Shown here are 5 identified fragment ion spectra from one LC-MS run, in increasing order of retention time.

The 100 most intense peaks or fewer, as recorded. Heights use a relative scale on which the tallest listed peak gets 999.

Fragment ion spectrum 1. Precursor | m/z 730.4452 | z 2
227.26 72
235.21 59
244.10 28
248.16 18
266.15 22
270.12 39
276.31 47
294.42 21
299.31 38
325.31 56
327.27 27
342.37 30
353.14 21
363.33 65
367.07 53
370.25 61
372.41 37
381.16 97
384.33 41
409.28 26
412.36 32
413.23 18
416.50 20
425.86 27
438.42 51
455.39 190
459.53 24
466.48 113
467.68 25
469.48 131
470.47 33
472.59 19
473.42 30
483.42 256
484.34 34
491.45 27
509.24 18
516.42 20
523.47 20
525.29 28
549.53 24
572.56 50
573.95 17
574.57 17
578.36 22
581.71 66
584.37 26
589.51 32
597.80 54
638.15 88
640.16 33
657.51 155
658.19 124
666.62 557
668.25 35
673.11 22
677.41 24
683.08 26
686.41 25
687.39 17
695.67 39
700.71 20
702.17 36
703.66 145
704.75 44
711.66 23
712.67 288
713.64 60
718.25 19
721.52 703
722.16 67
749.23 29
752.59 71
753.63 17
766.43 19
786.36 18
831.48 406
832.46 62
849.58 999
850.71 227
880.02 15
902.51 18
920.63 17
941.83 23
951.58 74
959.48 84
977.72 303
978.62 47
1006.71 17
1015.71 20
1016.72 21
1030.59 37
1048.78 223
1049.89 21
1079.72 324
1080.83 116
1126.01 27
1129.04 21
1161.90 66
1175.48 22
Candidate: GQILAKPGSVKPHK (confidence 0.99)
Matched intensity: 53%
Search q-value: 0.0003
Neutral mass: 1458.876 Da
Fragment assignments: 381.16 is y3, 695.67 is y6, 752.59 is y7, 849.58 is y8, 977.72 is y9, 1048.78 is y10, 1161.90 is y11, 638.15 is y12^2, 299.31 is b3, 412.36 is b4, 483.42 is b5, 951.58 is b10, 1079.72 is b11, 657.51 is b13^2, 363.33 is y3-H2O, 491.45 is y4-H2O, 466.48 is b5-NH3, 384.33 is a4, 455.39 is a5, 721.52 is parent-H2O^2, 484.34 is b5 iso1, 753.63 is y7 iso1, 850.71 is y8 iso1, 978.62 is y9 iso1, 1049.89 is y10 iso1, 1080.83 is b11 iso1

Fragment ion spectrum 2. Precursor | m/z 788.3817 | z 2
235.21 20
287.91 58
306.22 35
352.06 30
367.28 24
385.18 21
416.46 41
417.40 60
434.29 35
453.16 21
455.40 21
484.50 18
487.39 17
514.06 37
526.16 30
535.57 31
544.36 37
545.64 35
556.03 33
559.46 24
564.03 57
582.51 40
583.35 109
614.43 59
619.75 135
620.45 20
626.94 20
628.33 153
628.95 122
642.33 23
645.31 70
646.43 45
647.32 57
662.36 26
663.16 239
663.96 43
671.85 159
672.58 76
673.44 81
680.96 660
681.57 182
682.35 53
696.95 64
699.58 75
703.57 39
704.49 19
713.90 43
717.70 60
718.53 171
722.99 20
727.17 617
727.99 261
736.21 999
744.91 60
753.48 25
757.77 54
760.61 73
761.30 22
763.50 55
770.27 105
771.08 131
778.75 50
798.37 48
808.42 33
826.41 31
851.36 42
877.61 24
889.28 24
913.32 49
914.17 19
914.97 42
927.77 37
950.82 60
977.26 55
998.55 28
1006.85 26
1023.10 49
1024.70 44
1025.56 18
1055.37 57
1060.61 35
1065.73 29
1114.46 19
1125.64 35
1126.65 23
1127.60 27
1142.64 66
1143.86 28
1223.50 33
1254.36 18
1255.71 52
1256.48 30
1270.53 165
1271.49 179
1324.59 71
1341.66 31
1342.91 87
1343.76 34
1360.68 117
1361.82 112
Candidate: NTPSAEVVDQTKAES (confidence 0.99)
Matched intensity: 37%
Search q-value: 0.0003
Neutral mass: 1574.749 Da
Fragment assignments: 235.21 is y2, 306.22 is y3, 434.29 is y4, 663.16 is y6, 1360.68 is y13, 680.96 is y13^2, 798.37 is b8, 913.32 is b9, 1142.64 is b11, 1270.53 is b12, 1341.66 is b13, 736.21 is b14^2, 645.31 is y6-H2O, 761.30 is y7-NH3, 453.16 is b5-H2O, 583.35 is b6-NH3, 1324.59 is b13-NH3, 663.96 is y6 iso1, 914.17 is b9 iso1, 1361.82 is y13 iso1

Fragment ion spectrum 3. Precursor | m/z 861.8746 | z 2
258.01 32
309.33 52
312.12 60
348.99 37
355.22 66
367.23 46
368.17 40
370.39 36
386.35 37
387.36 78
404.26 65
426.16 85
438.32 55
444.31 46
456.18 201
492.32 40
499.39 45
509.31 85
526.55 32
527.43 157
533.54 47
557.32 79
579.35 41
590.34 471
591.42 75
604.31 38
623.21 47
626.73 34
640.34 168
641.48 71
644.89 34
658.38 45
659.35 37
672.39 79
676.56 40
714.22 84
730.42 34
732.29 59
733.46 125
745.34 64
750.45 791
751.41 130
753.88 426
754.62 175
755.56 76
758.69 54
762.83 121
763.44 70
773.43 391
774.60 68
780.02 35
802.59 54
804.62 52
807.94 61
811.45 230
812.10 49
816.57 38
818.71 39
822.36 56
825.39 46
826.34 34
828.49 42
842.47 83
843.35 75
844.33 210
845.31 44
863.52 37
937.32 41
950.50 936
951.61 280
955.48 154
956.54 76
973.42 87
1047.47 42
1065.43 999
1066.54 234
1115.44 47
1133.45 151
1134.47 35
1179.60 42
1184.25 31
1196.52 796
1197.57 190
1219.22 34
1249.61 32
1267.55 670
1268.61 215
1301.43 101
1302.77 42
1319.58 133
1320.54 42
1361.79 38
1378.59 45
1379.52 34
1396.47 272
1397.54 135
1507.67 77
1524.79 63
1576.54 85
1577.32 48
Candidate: TPQEAMDSLC(cam)GEQEK (confidence 0.99)
Matched intensity: 77%
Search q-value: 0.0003
Neutral mass: 1721.735 Da
Fragment assignments: 404.26 is y3, 590.34 is y5, 750.45 is y6, 950.50 is y8, 1065.43 is y9, 1196.52 is y10, 1267.55 is y11, 1396.47 is y12, 1524.79 is y13, 762.83 is y13^2, 811.45 is y14^2, 456.18 is b4, 527.43 is b5, 658.38 is b6, 773.43 is b7, 973.42 is b9, 1133.45 is b10, 1319.58 is b12, 1576.54 is b14, 732.29 is y6-H2O, 733.46 is y6-NH3, 1047.47 is y9-H2O, 1179.60 is y10-NH3, 1249.61 is y11-H2O, 1378.59 is y12-H2O, 1507.67 is y13-NH3, 753.88 is y13-H2O^2, 309.33 is b3-H2O, 438.32 is b4-H2O, 509.31 is b5-H2O, 640.34 is b6-H2O, 842.47 is b8-H2O, 955.48 is b9-H2O, 1115.44 is b10-H2O, 1301.43 is b12-H2O, 499.39 is a5, 591.42 is y5 iso1, 751.41 is y6 iso1, 774.60 is b7 iso1, 951.61 is y8 iso1, 1066.54 is y9 iso1, 1134.47 is b10 iso1, 1197.57 is y10 iso1, 1268.61 is y11 iso1, 1320.54 is b12 iso1, 1397.54 is y12 iso1

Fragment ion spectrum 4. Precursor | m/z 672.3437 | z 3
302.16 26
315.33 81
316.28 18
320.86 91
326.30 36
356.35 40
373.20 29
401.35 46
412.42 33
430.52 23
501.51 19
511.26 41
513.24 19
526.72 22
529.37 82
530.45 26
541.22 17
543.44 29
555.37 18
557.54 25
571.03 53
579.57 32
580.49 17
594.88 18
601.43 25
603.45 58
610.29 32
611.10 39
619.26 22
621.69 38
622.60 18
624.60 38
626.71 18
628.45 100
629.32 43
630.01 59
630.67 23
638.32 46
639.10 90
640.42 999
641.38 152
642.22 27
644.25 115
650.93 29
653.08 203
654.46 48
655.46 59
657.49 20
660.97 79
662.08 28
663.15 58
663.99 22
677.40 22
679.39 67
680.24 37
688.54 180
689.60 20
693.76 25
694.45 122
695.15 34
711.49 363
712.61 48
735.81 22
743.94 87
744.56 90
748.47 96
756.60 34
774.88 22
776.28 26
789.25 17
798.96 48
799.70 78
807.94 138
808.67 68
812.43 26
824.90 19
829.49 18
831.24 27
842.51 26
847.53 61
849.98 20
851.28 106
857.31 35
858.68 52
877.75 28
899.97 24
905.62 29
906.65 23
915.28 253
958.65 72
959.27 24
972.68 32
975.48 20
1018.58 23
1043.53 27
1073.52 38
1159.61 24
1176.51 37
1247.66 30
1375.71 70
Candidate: VSDVQVKDGDNFAPIDPAK (confidence 0.99)
Matched intensity: 58%
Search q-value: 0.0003
Neutral mass: 2014.009 Da
Fragment assignments: 315.33 is y3, 543.44 is y5, 640.42 is y6, 320.86 is y6^2, 711.49 is y7, 858.68 is y8, 972.68 is y9, 743.94 is y14^2, 807.94 is y15^2, 915.28 is y17^2, 958.65 is y18^2, 302.16 is b3, 401.35 is b4, 529.37 is b5, 628.45 is b6, 756.60 is b7, 1043.53 is b10, 653.08 is b12^2, 1375.71 is b13, 688.54 is b13^2, 851.28 is b16^2, 644.25 is b12-H2O^2 or b12-NH3^2, 694.45 is y13^2 or y7-NH3, 530.45 is b5 iso1, 629.32 is b6 iso1, 641.38 is y6 iso1, 712.61 is y7 iso1

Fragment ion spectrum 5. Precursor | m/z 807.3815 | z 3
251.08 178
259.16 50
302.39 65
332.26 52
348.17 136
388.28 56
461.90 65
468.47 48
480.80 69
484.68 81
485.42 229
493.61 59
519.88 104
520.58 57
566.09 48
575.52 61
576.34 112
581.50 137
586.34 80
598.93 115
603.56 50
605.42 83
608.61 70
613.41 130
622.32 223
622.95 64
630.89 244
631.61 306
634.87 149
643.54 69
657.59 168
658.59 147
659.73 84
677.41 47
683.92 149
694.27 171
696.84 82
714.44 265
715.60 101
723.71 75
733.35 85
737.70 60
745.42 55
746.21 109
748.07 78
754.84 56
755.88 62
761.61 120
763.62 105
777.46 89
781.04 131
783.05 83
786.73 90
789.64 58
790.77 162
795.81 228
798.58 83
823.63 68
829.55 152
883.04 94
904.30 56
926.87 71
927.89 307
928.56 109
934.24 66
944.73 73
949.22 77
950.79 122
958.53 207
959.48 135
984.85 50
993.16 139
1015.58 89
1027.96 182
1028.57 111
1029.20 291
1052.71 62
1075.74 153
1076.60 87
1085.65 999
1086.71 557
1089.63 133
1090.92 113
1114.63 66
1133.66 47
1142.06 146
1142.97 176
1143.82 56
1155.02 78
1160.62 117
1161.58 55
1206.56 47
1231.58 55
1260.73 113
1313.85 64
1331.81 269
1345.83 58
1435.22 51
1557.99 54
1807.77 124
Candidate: HLDAENTYMNAAMEDTKPLQK (confidence 0.99)
Matched intensity: 38%
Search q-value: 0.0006
Neutral mass: 2419.123 Da
Fragment assignments: 388.28 is y3, 485.42 is y4, 613.41 is y5, 714.44 is y6, 829.55 is y7, 958.53 is y8, 1089.63 is y9, 1160.62 is y10, 1231.58 is y11, 1345.83 is y12, 927.89 is y16^2, 1027.96 is y18^2, 1085.65 is y19^2, 1142.06 is y20^2, 251.08 is b2, 1260.73 is b11, 630.89 is b11^2, 1331.81 is b12, 1807.77 is b16, 904.30 is b16^2, 348.17 is b3-H2O, 586.34 is b10-H2O^2, 657.59 is b12-H2O^2, 715.60 is y6 iso1, 959.48 is y8 iso1, 1161.58 is y10 iso1

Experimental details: Bacteroid proteomes of near isogenic Rhizobium leguminosarum strains were compared between pea nodules (bv. viciae A34) and common bean nodules (bv. phaseoli 4292). Absolute protein abundance was measured with a Hi3 spike-in standard, using three biological replicates each run three times. The sample: material: root nodule bacteroids. Digestion of the proteins employed trypsin. The peptide ions were fragmented by CID; the mass spectrometer was LTQ Orbitrap. Fragment tolerance: 0.5 m/z.